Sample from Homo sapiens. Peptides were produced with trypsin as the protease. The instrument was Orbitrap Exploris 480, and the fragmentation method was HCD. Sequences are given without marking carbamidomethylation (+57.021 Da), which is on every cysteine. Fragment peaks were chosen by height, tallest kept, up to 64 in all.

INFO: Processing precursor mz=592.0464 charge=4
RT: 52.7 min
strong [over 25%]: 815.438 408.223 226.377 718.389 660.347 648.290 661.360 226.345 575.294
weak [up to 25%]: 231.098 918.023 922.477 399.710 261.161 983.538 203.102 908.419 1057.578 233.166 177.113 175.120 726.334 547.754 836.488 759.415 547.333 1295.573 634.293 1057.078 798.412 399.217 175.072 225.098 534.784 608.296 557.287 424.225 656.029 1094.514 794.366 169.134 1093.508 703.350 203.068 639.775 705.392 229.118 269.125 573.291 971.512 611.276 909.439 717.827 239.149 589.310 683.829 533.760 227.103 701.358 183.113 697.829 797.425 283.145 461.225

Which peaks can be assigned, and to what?
175.12 y1, 661.36 y6, 718.39 y7, 815.44 y8, 408.22 y8^2, 971.51 y10, 225.10 b2, 461.23 b4, 608.30 b5, 794.37 b6, 908.42 b7, 1094.51 b8, 547.75 b8^2, 1295.57 b11, 648.29 b11^2, 697.83 b12^2, 726.33 b13^2, 701.36 y7-17, 797.43 y8-18, 798.41 y8-17, 399.22 y8-18^2, 399.71 y8-17^2, 611.28 b10-17^2, 639.78 b11-17^2, 717.83 b13-17^2, 269.13 PGN internal

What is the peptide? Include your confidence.
SHVHFWNWSGGVGVPGNGTLTR 99%

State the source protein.
Echinoderm microtubule-associated protein-like 3 (EML3, Q32P44), residues 427 to 448.

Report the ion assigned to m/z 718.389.
The peak at m/z 718.389 is y7: the last 7 residues (GNGTLTR), charge 1+.